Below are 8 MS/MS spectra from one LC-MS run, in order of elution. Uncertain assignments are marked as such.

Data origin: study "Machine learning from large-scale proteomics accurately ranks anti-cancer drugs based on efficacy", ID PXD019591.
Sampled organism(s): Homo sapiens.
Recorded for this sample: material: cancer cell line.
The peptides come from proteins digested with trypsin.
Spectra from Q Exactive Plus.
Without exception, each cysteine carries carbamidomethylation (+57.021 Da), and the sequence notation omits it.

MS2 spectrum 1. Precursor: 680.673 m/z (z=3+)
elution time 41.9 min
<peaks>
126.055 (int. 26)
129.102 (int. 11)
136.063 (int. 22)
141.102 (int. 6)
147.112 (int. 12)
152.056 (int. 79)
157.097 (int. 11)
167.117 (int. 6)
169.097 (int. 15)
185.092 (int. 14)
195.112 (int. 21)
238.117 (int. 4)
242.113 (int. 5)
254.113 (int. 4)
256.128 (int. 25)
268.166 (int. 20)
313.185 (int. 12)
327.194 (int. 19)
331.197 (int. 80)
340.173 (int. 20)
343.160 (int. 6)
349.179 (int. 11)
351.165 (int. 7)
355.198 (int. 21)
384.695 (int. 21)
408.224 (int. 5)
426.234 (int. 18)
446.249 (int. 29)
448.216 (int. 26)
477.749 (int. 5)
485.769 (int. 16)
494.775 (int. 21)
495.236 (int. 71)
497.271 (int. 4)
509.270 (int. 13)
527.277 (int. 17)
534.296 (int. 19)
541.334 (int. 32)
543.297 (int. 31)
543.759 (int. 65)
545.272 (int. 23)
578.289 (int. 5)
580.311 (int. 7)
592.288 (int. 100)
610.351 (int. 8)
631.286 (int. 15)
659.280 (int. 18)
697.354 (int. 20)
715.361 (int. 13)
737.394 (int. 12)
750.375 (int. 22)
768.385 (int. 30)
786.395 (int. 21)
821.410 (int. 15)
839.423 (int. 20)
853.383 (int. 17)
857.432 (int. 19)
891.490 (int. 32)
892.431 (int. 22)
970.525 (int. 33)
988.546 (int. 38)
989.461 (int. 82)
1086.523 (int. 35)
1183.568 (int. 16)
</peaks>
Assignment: SPAVATSTAAPPPPSS[Phospho]PLPSK, strong; SPAVATSTAAPPPPS[Phospho]SPLPSK, very weak
The fragments leave the site open.
Share of listed intensity explained: 69%
Organism: Homo sapiens
Ion assignments, assuming the first: y11 2+ 592.29, y9 989.46, y3 331.20, y9 2+ 495.24, y10 2+ 543.76, y10-H3PO4 988.55, y10 1086.52, y9-H3PO4 891.49, y5 541.33, y11-H3PO4 2+ 543.30, b9-H2O 768.39, y9-H3PO4 2+ 446.25, b3 256.13, y10-H3PO4 2+ 494.78, b4 355.20, internal PP 195.11, b9 786.40, b8-H2O 697.35, b10-H2O 839.42, internal PAV 268.17, b10 857.43, b5 426.23, internal PPSS[Phospho]PL 659.28, b6 527.28, y11 1183.57, internal PA 169.10, b2 185.09, b6-H2O 509.27, b8 715.36, y1 147.11, y3-H2O 313.19, a2 157.10, y1-H2O 129.10, y6-H3PO4 610.35, internal PA-CO 141.10, internal PP-CO 167.12, b5-H2O 408.22, b3-H2O 238.12

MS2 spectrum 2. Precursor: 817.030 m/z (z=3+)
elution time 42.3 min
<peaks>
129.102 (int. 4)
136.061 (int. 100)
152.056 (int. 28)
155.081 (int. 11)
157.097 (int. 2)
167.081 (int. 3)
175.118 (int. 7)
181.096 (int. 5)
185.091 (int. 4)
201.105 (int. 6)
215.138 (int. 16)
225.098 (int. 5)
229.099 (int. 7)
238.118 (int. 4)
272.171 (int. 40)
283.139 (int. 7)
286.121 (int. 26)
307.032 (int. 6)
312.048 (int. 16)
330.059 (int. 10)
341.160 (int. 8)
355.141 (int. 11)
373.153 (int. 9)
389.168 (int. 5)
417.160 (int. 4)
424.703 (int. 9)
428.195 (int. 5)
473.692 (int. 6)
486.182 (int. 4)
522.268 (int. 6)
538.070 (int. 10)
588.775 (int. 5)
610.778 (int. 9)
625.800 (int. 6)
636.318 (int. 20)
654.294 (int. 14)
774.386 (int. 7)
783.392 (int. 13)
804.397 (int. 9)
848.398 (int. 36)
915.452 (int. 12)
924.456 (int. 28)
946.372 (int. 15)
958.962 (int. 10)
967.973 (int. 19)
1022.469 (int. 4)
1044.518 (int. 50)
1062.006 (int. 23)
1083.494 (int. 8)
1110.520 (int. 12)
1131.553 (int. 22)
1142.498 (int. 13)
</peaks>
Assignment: MPGMSPANPSLHSPVPDASHS[Phospho]PR, strong; MPGMSPANPSLHSPVPDAS[Phospho]HSPR, very weak
The fragments leave the site open.
Share of listed intensity explained: 62%
Organism: Homo sapiens
Ion assignments, assuming the first: y10-H3PO4 1044.52, y2 272.17, y8-H3PO4 848.40, y18-H3PO4 2+ 924.46, b3 286.12, y21-H3PO4 2+ 1062.01, y11-H3PO4 1131.55, y6-H3PO4 636.32, y19-H3PO4 2+ 967.97, y8 946.37, b13 2+ 654.29, y10 1142.50, y15-H3PO4 2+ 783.39, y22-H3PO4 2+ 1110.52, internal PG 155.08, b12 2+ 610.78, internal PGMS 373.15, y8-H3PO4 2+ 424.70, b11 1083.49, y1 175.12, internal PAN 283.14, b2 229.10, y8 2+ 473.69, a2 201.11, internal PSLHS 522.27, a4 389.17, internal HS 225.10, b5-H2O 486.18, b4 417.16, internal SP 185.09, internal SP-H2O 167.08, internal SP-CO 157.10

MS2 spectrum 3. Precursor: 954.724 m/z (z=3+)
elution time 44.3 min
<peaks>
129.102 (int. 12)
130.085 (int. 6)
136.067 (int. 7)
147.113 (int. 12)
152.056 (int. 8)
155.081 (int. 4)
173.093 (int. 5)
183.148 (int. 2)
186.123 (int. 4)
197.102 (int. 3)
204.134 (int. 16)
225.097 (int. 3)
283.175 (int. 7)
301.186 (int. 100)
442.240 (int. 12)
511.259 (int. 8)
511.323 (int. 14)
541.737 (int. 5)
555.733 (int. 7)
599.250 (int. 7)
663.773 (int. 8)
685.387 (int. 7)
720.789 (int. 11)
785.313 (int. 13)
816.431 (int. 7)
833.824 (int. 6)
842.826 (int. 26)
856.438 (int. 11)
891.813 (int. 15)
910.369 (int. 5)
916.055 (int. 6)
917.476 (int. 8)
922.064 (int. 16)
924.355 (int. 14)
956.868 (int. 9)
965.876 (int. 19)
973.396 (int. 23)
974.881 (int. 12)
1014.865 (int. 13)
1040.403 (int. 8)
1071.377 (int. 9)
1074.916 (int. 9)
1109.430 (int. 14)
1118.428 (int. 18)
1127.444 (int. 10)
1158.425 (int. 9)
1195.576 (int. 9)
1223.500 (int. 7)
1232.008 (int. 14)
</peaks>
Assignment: GRLDS[Phospho]SEMDHSENEDYTMSSPLPGK, moderate; GRLDSS[Phospho]EMDHSENEDYTMSSPLPGK, very weak
The fragments leave the site open.
Organism: Homo sapiens
Ion assignments, assuming the first: y3 301.19, b15-H3PO4 2+ 842.83, b9-H3PO4 973.40, p-H3PO4 3+ 922.06, y2 204.13, b15 2+ 891.81, y5 511.32, b16-H3PO4 2+ 924.36, b17-H2O 2+ 1014.87, b14-H3PO4 2+ 785.31, y1-H2O 129.10, y1 147.11, b17-H3PO4 2+ 974.88, b4 442.24, b13-H3PO4 2+ 720.79, b20-H3PO4 2+ 1127.44, b9 1071.38, y9 917.48, b5-H3PO4 511.26, b18-H3PO4 2+ 1040.40, b12-H3PO4 2+ 663.77, y7 685.39, y3-H2O 283.18, b10-H3PO4 2+ 555.73, b11-H3PO4 2+ 599.25, y8 816.43, y1-NH3 130.09, internal PG 155.08, y2-H2O 186.12, internal HS 225.10, b2-NH3 197.10

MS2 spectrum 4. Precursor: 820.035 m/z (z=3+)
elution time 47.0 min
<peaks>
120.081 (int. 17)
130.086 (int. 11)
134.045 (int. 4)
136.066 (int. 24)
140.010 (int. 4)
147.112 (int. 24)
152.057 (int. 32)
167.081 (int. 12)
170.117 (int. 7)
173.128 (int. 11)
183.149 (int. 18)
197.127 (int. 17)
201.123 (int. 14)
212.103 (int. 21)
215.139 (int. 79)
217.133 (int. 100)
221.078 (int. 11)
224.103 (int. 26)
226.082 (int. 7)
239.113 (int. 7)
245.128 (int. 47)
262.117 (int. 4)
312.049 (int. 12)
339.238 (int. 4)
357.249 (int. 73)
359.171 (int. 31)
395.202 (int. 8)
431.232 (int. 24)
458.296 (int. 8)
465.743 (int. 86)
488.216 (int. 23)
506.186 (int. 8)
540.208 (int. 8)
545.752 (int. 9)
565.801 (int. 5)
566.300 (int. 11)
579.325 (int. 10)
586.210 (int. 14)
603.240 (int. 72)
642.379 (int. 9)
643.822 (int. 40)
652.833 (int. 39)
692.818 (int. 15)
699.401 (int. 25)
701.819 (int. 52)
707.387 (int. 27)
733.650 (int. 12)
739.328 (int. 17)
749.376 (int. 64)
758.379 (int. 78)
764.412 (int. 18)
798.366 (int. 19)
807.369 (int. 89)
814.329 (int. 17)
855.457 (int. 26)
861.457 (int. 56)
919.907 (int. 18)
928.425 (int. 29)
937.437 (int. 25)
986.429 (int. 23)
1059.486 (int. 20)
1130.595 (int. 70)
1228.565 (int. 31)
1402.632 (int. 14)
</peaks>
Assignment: EIPFNEDPNPNTHS[Phospho]SGPSTPLK, weak; EIPFNEDPNPNTHSS[Phospho]GPSTPLK, weak
The fragments leave the site open.
Organism: Homo sapiens
Ion assignments, assuming the first: y15 2+ 807.37, a2 215.14, y15-H3PO4 2+ 758.38, y3 357.25, internal PFNED 603.24, y13 2+ 701.82, y13-H3PO4 2+ 652.83, internal PFN 359.17, y9-H3PO4 855.46, y7 699.40, y18-H3PO4 2+ 937.44, y1 147.11, internal PFNE 488.22, y18 2+ 986.43, y20-H3PO4 2+ 1059.49, y15-H2O 2+ 798.37, immonium F 120.08, y20 3+ 739.33, y13-H2O 2+ 692.82, y13 1402.63, y1-NH3 130.09, y6 642.38, y10 2+ 545.75, internal FNED 506.19, y4 458.30, y3-H2O 339.24

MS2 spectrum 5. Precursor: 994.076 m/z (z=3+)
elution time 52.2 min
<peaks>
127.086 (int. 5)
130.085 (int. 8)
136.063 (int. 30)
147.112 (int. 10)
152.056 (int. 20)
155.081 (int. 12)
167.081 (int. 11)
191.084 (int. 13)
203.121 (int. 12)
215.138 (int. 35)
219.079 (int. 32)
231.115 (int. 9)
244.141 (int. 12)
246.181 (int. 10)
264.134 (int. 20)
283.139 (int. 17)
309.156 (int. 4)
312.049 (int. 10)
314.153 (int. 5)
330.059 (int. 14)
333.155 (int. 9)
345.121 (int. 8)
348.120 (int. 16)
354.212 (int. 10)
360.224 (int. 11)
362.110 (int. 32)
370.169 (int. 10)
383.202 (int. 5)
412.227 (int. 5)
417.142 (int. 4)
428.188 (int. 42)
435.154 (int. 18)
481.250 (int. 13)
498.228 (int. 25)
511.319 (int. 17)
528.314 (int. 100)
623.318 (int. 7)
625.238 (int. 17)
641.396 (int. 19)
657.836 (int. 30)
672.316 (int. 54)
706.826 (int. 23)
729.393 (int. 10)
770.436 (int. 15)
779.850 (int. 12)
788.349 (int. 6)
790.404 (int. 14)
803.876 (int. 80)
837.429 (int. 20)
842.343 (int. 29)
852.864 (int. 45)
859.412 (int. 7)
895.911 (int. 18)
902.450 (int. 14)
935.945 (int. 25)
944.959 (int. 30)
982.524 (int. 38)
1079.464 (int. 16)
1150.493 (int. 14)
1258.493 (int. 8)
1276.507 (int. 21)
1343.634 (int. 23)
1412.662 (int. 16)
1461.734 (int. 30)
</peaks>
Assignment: M[Oxidation]AESPCSPSGQQPPS[Phospho]PPS[Phospho]PDELPANVK, very strong
Share of listed intensity explained: 54%
Organism: Homo sapiens
Ion assignments: y5 528.31, y15-H3PO4 2+ 803.88, y12 2+ 672.32, y15 2+ 852.86, y9 982.52, b2 219.08, internal PPS[Phospho] 362.11, internal PSGQQ 498.23, y13-H3PO4 2+ 706.83, y12 1343.63, b12 1276.51, y6 641.40, b4 435.15, internal PAN 283.14, b3 348.12, y13-H3PO4 1412.66, y7 770.44, a2 191.08, b2-CH4SO 155.08, y3 360.22, internal PSGQ 370.17, y2 246.18, y1 147.11, internal SPC 345.12, b12-H2O 1258.49, y1-NH3 130.09, y12-H3PO4 2+ 623.32, b4-H2O 417.14

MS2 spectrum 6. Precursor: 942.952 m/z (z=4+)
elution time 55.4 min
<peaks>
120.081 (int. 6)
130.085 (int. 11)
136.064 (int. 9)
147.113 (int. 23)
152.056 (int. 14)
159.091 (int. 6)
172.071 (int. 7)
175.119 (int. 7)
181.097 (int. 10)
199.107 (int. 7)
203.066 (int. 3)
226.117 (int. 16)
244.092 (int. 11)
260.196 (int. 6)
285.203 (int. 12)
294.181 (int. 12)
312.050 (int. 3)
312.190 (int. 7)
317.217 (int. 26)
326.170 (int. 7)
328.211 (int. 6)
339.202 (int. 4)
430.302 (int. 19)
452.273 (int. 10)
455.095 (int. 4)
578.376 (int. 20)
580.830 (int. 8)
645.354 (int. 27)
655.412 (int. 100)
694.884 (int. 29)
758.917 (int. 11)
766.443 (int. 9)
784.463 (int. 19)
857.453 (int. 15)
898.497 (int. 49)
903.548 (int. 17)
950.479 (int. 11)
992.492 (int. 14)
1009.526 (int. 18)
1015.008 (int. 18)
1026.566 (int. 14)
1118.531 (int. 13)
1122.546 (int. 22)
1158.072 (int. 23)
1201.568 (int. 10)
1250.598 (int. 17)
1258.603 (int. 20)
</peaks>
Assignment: RKPPVPLDWAEVQS[Phospho]QGEETNASDQQNEPQLGLK, strong
Share of listed intensity explained: 80%
Organism: Homo sapiens
Ion assignments: y6 655.41, y8 898.50, b12 2+ 694.88, b11 2+ 645.35, y3 317.22, y1 147.11, b21-H3PO4 2+ 1158.07, b20-H3PO4 2+ 1122.55, b5 578.38, y4 430.30, y7 784.46, b18-H3PO4 2+ 1015.01, y9-NH3 1009.53, b8 903.55, internal PQ 226.12, b15-H3PO4 2+ 857.45, y9 1026.57, b2 285.20, internal PPV 294.18, b17-H3PO4 2+ 950.48, internal DQ 244.09, b13 2+ 758.92, y1-NH3 130.09, b8 2+ 452.27, y7-H2O 766.44, b10 2+ 580.83, internal PLD 326.17, y6 2+ 328.21, immonium W 159.09, y2 260.20, internal PQL 339.20, internal SD 203.07

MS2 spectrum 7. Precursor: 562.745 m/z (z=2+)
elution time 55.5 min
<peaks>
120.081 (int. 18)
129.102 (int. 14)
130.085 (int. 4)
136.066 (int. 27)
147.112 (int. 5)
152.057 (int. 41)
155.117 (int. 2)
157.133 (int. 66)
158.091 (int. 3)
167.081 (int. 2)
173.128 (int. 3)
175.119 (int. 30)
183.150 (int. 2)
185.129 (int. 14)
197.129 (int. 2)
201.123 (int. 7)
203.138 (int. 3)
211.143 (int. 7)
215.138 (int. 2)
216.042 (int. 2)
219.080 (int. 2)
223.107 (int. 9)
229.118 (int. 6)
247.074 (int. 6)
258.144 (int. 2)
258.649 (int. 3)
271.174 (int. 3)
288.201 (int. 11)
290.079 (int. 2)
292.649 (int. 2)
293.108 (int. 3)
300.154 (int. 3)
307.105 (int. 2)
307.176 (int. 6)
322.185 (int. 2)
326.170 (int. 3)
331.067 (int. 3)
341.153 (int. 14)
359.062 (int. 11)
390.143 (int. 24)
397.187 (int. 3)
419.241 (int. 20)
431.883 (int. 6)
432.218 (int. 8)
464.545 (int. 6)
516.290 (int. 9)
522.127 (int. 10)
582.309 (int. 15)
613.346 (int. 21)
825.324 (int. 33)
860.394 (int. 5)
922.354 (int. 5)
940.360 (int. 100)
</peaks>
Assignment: ALDY[Phospho]YMLR, very strong
Share of listed intensity explained: 56%
Organism: Homo sapiens
Ion assignments: y6 940.36, a2 157.13, y5 825.32, y1 175.12, y3 419.24, y4 582.31, b2 185.13, y2 288.20, internal DY[Phospho] 359.06, internal DY[Phospho]Y 522.13, internal LD-CO 201.12, internal LD 229.12, y6-H2O 922.35, internal DY[Phospho]-CO 331.07, y2-NH3 271.17, b3 300.15, y1-NH3 158.09, immonium Y(ph) 216.04

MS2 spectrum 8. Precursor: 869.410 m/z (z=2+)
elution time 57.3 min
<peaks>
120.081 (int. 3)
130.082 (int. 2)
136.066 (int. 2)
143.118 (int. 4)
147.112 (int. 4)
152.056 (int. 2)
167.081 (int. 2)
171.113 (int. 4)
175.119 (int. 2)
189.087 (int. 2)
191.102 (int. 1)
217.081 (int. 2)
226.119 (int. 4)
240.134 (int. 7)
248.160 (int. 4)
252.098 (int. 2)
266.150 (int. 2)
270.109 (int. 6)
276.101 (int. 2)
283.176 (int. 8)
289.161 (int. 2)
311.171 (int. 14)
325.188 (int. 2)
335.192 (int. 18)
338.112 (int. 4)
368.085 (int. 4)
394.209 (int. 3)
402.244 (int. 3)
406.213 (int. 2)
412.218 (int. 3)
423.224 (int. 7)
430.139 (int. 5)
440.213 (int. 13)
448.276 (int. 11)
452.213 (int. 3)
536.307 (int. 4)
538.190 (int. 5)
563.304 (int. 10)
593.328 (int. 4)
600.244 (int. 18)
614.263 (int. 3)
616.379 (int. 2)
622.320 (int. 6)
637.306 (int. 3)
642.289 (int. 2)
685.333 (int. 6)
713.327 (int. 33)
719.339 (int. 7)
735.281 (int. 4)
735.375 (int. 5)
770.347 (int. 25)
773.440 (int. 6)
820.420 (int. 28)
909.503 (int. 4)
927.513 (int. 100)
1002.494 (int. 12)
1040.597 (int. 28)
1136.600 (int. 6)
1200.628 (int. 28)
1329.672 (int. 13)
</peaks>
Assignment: AVS[Phospho]AECLGPPLDISTK, very strong
Share of listed intensity explained: 77%
Organism: Homo sapiens
Ion assignments: y9 927.51, b7-H3PO4 713.33, p-H3PO4 2+ 820.42, y11 1200.63, y10 1040.60, b8-H3PO4 770.35, y3 335.19, b6-H3PO4 600.24, b4-H3PO4 311.17, b5-H3PO4 440.21, y12 1329.67, y4 448.28, y5 563.30, b3-H3PO4 240.13, internal PPLD 423.22, y7 773.44, y14-H3PO4 2+ 735.38, b5 538.19, y1 147.11, y2 248.16, y9-H2O 909.50, b3 338.11, a2 143.12, b2 171.11, internal S[Phospho]AE 368.09, internal PPLDI 536.31, internal ST 189.09